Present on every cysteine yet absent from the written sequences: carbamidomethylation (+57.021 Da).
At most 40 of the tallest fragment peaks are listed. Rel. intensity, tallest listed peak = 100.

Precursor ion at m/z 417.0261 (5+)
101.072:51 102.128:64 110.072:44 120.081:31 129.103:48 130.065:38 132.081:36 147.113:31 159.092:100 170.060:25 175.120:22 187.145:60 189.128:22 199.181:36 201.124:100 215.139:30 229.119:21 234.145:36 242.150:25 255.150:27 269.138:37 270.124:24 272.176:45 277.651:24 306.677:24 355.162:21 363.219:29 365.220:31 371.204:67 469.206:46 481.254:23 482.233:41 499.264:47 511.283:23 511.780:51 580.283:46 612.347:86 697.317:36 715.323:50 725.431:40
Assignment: EKDNIDITLQWLIQHSK
Conf.: 90%
Calculated mass: 2080.0953 Da
Precursor error: -0.6 ppm
Precursor neutral mass: 2080.094 Da
Annotated peaks:
101.072 51 Q immonium
102.128 64 unassigned
110.072 44 H immonium
120.081 31 unassigned
129.103 48 y1-H2O
130.065 38 unassigned
132.081 36 unassigned
147.113 31 y1
159.092 100 W immonium
170.060 25 unassigned
175.120 22 unassigned
187.145 60 int IT-CO
189.128 22 unassigned
199.181 36 unassigned
201.124 100 int ID-CO
215.139 30 int IT
229.119 21 int ID
234.145 36 y2
242.150 25 int LQ
255.150 27 unassigned
269.138 37 unassigned
270.124 24 unassigned
272.176 45 unassigned
277.651 24 unassigned
306.677 24 y5(2+)
355.162 21 b3-H2O
363.219 29 y6(2+)
365.220 31 unassigned
371.204 67 y3
469.206 46 b4-H2O
481.254 23 y4-H2O
482.233 41 y4-NH3
499.264 47 y4
511.283 23 y8-H2O(2+)
511.780 51 y8-NH3(2+)
580.283 46 unassigned
612.347 86 y5
697.317 36 b6-H2O
715.323 50 b6
725.431 40 y6

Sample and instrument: Organism: Homo sapiens. Sample details: material: kidney tissue; method: LC-MS/MS, Q Exactive HF. Proteins were subjected to digestion with trypsin. Method used for fragmentation: HCD.